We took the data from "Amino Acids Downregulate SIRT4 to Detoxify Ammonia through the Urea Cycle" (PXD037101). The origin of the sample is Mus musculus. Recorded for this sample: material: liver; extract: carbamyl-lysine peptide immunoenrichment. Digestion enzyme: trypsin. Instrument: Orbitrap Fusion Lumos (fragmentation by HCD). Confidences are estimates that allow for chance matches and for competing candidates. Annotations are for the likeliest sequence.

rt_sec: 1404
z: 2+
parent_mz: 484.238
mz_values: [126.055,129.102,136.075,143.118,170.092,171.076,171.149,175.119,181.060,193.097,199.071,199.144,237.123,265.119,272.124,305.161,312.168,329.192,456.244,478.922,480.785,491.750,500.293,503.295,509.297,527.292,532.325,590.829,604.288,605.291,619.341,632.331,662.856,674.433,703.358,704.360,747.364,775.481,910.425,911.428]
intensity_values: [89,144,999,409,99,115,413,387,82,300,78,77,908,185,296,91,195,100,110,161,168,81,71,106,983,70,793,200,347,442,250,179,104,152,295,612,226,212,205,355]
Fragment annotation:
immonium Y 136.075
a2 237.123
y1 175.119
y6 604.288
y7 703.358
y3-NH3 312.168
b2 265.119
y3 329.192
Best candidate: TYVGSMPGR
ID confidence: confident
Other contenders: none found
Stretches of unproven order: T1-Y2, G4-M6, P7-G8